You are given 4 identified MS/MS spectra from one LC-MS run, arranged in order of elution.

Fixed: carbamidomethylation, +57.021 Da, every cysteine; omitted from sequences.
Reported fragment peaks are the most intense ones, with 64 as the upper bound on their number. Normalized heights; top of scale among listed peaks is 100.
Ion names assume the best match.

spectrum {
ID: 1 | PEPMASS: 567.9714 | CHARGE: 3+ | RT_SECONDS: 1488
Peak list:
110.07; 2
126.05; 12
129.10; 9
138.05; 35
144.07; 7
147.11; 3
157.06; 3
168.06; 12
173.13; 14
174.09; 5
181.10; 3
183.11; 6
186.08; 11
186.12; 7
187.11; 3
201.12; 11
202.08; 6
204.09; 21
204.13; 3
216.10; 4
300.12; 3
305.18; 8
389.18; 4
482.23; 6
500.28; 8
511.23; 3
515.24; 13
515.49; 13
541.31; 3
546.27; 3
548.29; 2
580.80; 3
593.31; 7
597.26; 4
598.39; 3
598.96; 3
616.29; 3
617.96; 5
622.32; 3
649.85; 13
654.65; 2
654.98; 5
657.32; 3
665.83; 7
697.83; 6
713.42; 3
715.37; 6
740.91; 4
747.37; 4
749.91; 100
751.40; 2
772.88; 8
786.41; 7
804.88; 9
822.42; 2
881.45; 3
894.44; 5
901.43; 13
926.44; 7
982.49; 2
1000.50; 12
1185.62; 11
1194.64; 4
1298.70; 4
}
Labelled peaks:
110.07 imm(H)
129.10 y1-H2O
138.05 ox HexNAc fragment
144.07 ox HexNAc fragment
147.11 y1
168.06 ox HexNAc-2H2O
173.13 a2
183.11 b2-H2O
186.08 ox HexNAc-H2O
186.12 y2-H2O
187.11 y2-NH3
201.12 b2
204.09 ox HexNAc
204.13 y2
305.18 y3
500.28 Y0+++
541.31 y5
548.29 b11++
593.31 y12++
598.39 b6
649.85 y13++
713.42 b7
749.91 Y0++
786.41 y8
901.43 y9
982.49 y10-H2O
1000.50 y10
1185.62 y12
1194.64 b12
1298.70 y13
Top hit: SLIGKVDGTSHVTGK with O-linked sugar of composition HexNAc1 (+203.079 Da); the site is not settled
ID confidence: high
Observed mass: 1700.892 Da

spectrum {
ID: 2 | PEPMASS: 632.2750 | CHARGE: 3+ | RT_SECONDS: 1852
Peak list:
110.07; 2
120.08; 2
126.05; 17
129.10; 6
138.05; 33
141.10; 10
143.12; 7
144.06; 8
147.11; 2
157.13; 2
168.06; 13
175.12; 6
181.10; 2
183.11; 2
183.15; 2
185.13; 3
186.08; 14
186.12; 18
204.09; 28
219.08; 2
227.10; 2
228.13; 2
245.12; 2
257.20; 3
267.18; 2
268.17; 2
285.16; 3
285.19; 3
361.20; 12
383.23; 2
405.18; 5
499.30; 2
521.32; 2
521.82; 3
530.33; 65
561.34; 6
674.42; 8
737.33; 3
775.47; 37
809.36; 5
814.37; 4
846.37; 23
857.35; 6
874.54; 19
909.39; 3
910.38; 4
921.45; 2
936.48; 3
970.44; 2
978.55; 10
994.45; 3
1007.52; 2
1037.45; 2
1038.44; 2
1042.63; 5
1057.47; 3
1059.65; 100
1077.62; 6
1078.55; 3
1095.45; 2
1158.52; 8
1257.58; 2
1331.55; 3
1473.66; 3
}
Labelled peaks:
110.07 imm(H)
138.05 ox HexNAc fragment
144.06 ox HexNAc fragment
168.06 ox HexNAc-2H2O
175.12 y1
186.08 ox HexNAc-H2O
204.09 ox HexNAc
219.08 b2
361.20 y2
737.33 y12++
846.37 Y0++
857.35 y6
970.44 y7
1057.47 y8
1158.52 y9
1257.58 y10
1331.55 b12
1473.66 y12
Top hit: AM[Oxidation]SEVTSLHEDDWR, carrying O-linked sugar of composition HexNAc1 (+203.079 Da) at an undetermined site
ID confidence: high
Observed mass: 1893.803 Da

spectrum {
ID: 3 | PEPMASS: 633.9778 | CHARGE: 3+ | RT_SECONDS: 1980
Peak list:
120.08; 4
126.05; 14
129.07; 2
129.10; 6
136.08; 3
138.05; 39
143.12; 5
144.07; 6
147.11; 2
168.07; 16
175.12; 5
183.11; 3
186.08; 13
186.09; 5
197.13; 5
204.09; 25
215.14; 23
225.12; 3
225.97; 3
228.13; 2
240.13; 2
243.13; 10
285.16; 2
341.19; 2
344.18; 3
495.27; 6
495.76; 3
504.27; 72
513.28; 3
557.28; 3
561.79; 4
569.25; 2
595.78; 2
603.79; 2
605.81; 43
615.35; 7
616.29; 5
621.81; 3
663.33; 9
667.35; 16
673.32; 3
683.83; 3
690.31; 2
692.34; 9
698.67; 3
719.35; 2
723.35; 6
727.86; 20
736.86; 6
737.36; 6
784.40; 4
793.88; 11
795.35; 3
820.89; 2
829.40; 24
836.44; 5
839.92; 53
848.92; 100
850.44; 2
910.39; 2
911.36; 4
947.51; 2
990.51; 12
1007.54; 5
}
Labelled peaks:
120.08 imm(F)
138.05 ox HexNAc fragment
144.07 ox HexNAc fragment
168.07 ox HexNAc-2H2O
175.12 y1
186.08 ox HexNAc-H2O
186.09 int AN
204.09 ox HexNAc
215.14 a2
225.12 b2-H2O
243.13 b2
341.19 int PSR
495.27 y5-H2O
495.76 y10-NH3++
504.27 y10++
513.28 y5
557.28 b5-H2O
561.79 y11++
667.35 y7
683.83 y13-NH3++
690.31 b6
692.34 y13++
719.35 y14-NH3++
727.86 y14++
784.40 y15++
848.92 Y0++
990.51 y10-NH3
1007.54 y10
Top hit: ELANFDPSRPGPPSGR, carrying O-linked sugar of composition HexNAc1 (+203.079 Da) at an undetermined site
ID confidence: high
Observed mass: 1898.912 Da

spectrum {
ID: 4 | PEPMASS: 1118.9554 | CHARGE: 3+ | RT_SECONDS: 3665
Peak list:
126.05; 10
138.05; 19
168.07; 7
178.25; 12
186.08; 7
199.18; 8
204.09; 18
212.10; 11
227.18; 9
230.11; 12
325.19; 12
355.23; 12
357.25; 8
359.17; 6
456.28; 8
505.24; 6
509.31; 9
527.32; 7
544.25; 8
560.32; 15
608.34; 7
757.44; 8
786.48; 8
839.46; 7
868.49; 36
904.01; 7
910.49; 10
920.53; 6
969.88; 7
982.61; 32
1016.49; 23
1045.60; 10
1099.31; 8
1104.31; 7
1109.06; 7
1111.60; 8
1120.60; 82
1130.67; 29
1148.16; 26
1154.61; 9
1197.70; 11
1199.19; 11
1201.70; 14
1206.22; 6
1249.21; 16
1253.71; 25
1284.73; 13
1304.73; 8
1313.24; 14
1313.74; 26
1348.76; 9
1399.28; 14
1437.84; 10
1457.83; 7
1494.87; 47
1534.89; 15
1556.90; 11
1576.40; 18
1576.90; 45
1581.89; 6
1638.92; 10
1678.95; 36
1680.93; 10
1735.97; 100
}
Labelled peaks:
138.05 ox HexNAc fragment
168.07 ox HexNAc-2H2O
186.08 ox HexNAc-H2O
199.18 a2
204.09 ox HexNAc
227.18 b2
325.19 int PVQ
355.23 b3
357.25 y3
456.28 b4
509.31 b5-H2O
527.32 b5
839.46 b8-H2O
920.53 y8
1130.67 y10
1148.16 y21++
1201.70 y11
1249.21 y23++
1304.73 y24-NH3++
1313.24 y24++
1313.74 y24++ isotope
1348.76 y25++
1399.28 y26++
1457.83 y13
1556.90 y14
1576.40 Y0++
1576.90 Y0++ isotope
Top hit: IIQTAQTTPVQTVTIVQQAPLGQHQLPIK + O-linked sugar of composition HexNAc1 (+203.079 Da) (site open)
ID confidence: high
Observed mass: 3353.844 Da

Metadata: The origin of the sample is Homo sapiens. The study examines how ferroptosis-induced reactive oxygen species oxidise and activate O-GlcNAc transferase (OGT), which O-GlcNAcylates FOXK2 to drive SLC7A11 transcription and ferroptosis resistance in hepatocellular carcinoma. Immunoprecipitated FOXK2 and gel-purified OGT were digested and analysed by LC-MS/MS to map O-GlcNAcylation and oxidation sites. FOXK2 immunoprecipitates digested by S-Trap with trypsin/LysC; OGT gel bands in-gel trypsin digested, C8 ZipTip cleanup. nanoAcquity UPLC C18 nanoLC on Orbitrap Fusion Lumos; HCD-product-dependent EThcD for FOXK2, HCD for OGT. Experimental condition: material: immunoprecipitated FOXK2 protein; extract: FOXK2 immunoprecipitation, S-Trap digest. Cleaved with trypsin. The instrument was Orbitrap Fusion Lumos, and the fragmentation method was HCD.